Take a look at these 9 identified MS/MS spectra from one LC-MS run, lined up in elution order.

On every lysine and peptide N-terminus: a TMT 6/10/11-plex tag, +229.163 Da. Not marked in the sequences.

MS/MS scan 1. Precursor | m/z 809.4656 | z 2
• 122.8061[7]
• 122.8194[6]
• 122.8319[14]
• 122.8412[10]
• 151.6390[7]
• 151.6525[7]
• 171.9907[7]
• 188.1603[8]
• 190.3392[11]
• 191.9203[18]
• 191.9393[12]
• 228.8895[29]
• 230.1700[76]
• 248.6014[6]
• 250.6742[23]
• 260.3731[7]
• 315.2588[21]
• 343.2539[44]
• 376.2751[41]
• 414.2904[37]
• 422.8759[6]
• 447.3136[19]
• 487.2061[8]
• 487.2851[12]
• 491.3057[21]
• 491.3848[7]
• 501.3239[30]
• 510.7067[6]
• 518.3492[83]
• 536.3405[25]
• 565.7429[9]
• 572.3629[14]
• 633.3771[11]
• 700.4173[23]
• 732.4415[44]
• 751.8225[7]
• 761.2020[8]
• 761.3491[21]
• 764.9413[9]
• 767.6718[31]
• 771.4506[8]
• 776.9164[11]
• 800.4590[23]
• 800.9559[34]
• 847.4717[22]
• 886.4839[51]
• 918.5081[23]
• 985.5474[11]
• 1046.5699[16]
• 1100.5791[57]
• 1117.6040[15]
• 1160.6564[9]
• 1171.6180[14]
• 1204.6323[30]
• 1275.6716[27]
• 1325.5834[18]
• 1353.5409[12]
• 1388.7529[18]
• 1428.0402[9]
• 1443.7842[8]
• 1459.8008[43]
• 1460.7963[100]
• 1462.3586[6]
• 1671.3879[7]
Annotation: 376.28: y1 | 447.31: y2 | 518.35: y3 | 633.38: y4 | 732.44: y5 | 847.47: y6 | 918.51: y7 | 1046.57: y8 | 1117.60: y9 | 1204.63: y10 | 1275.67: y11 | 343.25: b1 | 414.29: b2 | 501.32: b3 | 572.36: b4 | 700.42: b5 | 771.45: b6 | 886.48: b7 | 985.55: b8 | 1100.58: b9 | 1171.62: b10 | 315.26: a1 | 800.46: p-H2O^2 | 800.96: p-NH3^2 | 230.17: tag ion
Best candidate: LASAQADVDAAK, almost certain, 99%
Theoretical neutral mass: 1616.9139 Da | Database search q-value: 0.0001

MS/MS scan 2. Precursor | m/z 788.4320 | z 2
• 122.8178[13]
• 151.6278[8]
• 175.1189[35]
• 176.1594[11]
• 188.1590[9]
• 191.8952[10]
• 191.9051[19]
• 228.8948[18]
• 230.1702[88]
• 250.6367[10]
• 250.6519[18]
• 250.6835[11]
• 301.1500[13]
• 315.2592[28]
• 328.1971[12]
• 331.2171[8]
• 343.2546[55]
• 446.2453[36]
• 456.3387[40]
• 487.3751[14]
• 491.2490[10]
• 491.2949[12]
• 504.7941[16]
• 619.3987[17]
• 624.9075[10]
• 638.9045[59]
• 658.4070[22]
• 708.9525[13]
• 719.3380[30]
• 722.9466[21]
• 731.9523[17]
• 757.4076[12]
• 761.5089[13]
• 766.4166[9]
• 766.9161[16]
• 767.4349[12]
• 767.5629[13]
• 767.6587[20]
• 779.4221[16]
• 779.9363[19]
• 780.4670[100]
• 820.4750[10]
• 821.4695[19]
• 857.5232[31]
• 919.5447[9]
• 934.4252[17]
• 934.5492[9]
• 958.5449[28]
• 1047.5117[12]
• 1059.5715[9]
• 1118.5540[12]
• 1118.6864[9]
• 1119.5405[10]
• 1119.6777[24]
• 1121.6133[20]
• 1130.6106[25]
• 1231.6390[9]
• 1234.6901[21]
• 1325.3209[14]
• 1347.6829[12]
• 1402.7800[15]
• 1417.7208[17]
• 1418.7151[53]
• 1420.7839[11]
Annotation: 175.12: y1 | 857.52: y8 | 1059.57: y10 | 1130.61: y11 | 331.22: b1 | 446.25: b2 | 719.34: b5 | 934.43: b7 | 1047.51: b8 | 1118.55: b9 | 1231.64: b10 | 328.20: y3-NH3 | 779.42: p-H2O^2 | 230.17: tag ion
Best candidate: TDASDTNLAIGLR, almost certain, 99%
Theoretical neutral mass: 1574.8467 Da | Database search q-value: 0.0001

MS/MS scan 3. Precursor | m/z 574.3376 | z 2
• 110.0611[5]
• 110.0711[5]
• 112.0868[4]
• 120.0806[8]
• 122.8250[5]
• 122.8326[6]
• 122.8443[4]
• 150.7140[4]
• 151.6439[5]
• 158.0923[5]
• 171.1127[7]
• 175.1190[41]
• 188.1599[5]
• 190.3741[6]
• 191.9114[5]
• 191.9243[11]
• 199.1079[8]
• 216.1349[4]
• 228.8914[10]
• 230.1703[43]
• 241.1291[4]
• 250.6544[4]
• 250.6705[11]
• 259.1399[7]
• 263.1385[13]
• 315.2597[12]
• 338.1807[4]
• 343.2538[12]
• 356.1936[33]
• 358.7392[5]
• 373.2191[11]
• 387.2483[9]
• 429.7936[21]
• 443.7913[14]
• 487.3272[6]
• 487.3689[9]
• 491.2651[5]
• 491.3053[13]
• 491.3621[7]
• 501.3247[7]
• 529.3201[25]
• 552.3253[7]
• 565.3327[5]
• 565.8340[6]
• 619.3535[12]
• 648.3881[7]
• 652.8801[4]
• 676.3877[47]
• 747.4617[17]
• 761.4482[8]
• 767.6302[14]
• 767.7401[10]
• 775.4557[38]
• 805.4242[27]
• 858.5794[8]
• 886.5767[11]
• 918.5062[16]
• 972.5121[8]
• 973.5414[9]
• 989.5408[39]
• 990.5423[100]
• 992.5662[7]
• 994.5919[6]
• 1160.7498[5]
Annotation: 175.12: y1 | 373.22: y3 | 619.35: y5 | 805.42: y7 | 343.25: b1 | 529.32: b3 | 676.39: b4 | 775.46: b5 | 158.09: y1-NH3 | 259.14: y2-NH3 | 356.19: y3-NH3 | 315.26: a1 | 501.32: a3 | 648.39: a4 | 747.46: a5 | 565.33: p-H2O^2 | 112.09: immonium R-NH3 | 120.08: immonium F | 230.17: tag ion | 565.83: p-H2O^2 iso1
Best candidate: LGEFVPTR, almost certain, 98%
Theoretical neutral mass: 1146.6600 Da | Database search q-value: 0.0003

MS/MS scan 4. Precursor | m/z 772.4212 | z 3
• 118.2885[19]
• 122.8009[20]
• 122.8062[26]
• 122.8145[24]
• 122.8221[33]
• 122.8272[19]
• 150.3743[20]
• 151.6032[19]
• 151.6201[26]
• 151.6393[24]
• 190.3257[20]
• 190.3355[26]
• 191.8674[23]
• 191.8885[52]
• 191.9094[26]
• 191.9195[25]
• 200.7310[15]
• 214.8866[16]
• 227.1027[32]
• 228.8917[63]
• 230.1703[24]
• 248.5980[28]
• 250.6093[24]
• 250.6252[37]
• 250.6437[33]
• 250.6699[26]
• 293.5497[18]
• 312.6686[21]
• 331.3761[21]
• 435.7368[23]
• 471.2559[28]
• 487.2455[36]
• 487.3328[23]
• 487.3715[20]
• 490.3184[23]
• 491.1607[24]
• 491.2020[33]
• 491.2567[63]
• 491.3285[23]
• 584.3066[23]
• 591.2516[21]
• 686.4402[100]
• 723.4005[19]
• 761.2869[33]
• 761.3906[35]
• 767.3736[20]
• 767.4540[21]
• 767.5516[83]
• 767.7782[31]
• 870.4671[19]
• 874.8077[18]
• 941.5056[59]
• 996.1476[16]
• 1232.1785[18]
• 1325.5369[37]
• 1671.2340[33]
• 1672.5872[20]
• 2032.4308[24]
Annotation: 490.32: y2 | 686.44: y4 | 312.67: b4^2 | 723.40: b5 | 870.47: b6 | 435.74: b6^2 | 941.51: b7 | 471.26: b7^2 | 584.31: b9^2 | 230.17: tag ion
Best candidate: GAHEVFAPEYAEVPVNK, highly likely, 90%
Theoretical neutral mass: 2314.2363 Da | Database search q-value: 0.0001

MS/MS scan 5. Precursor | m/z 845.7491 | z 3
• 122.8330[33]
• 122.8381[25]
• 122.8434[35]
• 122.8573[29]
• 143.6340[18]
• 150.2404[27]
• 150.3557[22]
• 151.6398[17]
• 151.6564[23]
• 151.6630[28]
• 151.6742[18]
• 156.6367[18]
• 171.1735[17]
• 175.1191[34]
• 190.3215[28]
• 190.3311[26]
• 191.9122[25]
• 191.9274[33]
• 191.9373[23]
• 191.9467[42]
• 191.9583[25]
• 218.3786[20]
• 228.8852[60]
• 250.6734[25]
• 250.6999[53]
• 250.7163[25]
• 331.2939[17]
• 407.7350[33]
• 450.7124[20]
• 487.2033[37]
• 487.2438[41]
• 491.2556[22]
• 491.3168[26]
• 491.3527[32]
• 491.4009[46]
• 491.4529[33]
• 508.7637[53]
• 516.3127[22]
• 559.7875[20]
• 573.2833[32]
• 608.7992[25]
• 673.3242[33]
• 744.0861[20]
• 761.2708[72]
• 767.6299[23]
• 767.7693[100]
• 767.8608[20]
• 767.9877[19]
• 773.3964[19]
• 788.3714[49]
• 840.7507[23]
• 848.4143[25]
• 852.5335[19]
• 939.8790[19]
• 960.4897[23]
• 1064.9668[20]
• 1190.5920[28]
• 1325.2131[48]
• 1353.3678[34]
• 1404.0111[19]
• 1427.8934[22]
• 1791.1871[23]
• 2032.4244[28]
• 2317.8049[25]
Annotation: 175.12: y1 | 516.31: y4 | 960.49: y8 | 1190.59: y10 | 407.74: b5^2 | 508.76: b7^2 | 573.28: b8^2 | 608.80: b9^2 | 673.32: b10^2 | 788.37: b12^2
Best candidate: IREADSDEAETEISEDLIDR, highly likely, 90%
Theoretical neutral mass: 2534.2187 Da | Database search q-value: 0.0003

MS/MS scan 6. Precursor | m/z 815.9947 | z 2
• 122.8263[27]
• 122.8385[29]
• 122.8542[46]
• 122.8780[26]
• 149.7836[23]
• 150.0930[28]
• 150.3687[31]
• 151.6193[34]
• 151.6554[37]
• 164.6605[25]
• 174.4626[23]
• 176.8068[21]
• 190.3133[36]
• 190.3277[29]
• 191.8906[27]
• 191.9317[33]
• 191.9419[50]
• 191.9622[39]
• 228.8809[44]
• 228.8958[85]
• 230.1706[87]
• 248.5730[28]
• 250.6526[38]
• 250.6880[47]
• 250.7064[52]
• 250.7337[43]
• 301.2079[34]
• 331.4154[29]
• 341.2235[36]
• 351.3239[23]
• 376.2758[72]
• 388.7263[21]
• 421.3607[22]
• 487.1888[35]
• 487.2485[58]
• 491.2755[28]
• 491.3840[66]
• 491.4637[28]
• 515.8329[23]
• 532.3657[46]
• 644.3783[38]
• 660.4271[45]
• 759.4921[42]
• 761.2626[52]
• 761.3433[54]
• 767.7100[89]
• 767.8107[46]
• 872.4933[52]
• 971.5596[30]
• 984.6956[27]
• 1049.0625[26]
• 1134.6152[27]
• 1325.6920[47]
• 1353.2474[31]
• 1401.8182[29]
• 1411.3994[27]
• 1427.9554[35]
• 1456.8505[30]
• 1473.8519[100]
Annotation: 376.28: y1 | 532.37: y3 | 660.43: y4 | 759.49: y5 | 301.21: b1 | 644.38: b4 | 872.49: b6 | 971.56: b7 | 230.17: tag ion
Best candidate: ALTELDVQGVK, almost certain, 99%
Theoretical neutral mass: 1629.9707 Da | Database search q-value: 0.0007

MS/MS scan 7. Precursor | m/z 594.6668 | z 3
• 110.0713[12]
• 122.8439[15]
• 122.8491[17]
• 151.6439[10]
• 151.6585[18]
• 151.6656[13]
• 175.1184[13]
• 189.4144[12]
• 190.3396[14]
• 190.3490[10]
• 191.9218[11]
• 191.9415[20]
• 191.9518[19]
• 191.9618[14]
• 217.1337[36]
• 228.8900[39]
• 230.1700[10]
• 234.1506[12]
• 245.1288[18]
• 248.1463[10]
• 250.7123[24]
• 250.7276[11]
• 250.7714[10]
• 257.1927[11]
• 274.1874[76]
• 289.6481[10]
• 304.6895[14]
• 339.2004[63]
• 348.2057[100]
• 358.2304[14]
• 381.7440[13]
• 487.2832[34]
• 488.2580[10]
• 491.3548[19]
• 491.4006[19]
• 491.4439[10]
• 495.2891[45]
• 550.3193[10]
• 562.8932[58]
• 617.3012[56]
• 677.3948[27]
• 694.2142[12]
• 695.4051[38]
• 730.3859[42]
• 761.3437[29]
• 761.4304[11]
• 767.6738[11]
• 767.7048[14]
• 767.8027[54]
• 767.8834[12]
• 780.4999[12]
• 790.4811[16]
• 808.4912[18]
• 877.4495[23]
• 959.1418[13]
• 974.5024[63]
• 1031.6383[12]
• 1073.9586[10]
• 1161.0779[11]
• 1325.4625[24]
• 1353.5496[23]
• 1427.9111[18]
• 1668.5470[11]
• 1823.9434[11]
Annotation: 175.12: y1 | 274.19: y2 | 617.30: y6 | 730.39: y7 | 877.45: y8 | 974.50: y9 | 358.23: b1 | 495.29: b2 | 248.15: b2^2 | 304.69: b3^2 | 695.41: b4 | 348.21: b4^2 | 808.49: b5 | 677.39: b4-H2O | 339.20: b4-H2O^2 | 790.48: b5-H2O | 217.13: int. PF-CO | 245.13: int. PF | 110.07: immonium H | 230.17: tag ion
Best candidate: QHLSIPFIGNGDVR, almost certain, 99%
Theoretical neutral mass: 1780.9787 Da | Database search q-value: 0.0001

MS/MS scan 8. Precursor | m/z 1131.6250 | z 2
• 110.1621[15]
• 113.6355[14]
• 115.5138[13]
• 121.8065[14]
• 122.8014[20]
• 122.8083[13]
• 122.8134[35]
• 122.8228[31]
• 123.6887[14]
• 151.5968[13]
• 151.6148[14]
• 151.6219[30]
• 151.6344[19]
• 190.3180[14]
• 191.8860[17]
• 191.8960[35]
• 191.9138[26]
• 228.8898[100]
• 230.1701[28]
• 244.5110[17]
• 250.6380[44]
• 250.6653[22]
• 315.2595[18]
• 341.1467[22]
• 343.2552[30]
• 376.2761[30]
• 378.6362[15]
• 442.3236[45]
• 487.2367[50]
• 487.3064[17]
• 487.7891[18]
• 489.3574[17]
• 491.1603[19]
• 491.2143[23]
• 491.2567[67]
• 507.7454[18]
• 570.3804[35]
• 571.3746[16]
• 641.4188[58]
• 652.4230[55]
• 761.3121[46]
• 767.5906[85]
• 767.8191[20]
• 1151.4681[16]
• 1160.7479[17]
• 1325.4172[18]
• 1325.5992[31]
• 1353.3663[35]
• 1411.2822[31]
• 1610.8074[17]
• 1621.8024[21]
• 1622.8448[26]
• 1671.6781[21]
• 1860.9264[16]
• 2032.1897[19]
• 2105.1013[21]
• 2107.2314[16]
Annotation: 376.28: y1 | 489.36: y2 | 652.42: y3 | 1621.80: y12 | 343.26: b1 | 442.32: b2 | 570.38: b3 | 641.42: b4 | 1610.81: b13 | 315.26: a1 | 341.15: int. PEN | 230.17: tag ion
Best candidate: LVQAPENSENLADYLK, highly likely, 90%
Theoretical neutral mass: 2261.2309 Da | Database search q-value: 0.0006

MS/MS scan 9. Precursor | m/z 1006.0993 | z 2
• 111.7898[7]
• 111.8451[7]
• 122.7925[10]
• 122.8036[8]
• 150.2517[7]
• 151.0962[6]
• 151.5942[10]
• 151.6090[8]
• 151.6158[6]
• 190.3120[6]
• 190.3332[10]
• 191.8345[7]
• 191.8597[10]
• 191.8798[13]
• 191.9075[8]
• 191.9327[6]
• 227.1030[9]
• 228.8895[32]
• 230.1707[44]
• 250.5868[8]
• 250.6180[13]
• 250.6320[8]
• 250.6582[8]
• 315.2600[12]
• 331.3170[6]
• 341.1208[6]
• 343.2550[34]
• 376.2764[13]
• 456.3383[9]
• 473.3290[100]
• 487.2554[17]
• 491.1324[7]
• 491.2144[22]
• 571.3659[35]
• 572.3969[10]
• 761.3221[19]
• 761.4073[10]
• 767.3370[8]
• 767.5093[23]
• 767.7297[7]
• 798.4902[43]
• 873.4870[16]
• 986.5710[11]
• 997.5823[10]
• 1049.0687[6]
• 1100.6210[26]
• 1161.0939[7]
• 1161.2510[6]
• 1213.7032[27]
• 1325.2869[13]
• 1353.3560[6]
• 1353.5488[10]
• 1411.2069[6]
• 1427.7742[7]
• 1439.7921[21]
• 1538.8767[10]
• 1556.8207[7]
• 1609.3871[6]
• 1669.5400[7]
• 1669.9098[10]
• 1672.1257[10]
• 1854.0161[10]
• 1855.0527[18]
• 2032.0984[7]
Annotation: 376.28: y1 | 473.33: y2 | 572.40: y3 | 798.49: y5 | 343.26: b1 | 456.34: b2 | 571.37: b3 | 873.49: b7 | 986.57: b8 | 1100.62: b9 | 1213.70: b10 | 1439.79: b12 | 1538.88: b13 | 315.26: a1 | 997.58: p-NH3^2 | 227.10: int. PE | 230.17: tag ion
Best candidate: ILDSTGGLNLPEVPK, almost certain, 99%
Theoretical neutral mass: 2010.1767 Da | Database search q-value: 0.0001

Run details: Material from Lacticaseibacillus rhamnosus was analysed. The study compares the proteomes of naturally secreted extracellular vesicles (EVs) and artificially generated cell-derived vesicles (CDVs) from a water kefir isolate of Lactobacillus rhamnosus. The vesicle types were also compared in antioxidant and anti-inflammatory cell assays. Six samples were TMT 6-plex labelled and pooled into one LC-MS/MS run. Conditions of this sample: strain: BS-Pro-8 (KCTC 15876BP); material: bacterial vesicles (extracellular vesicles and cell-derived vesicles, pooled); method: TMT 6-plex, nano-LC C18, Orbitrap Exploris 480; tmt channels: extracellular vesicles and cell-derived vesicles. The protein sample was treated with trypsin for digestion. Fragmented using HCD.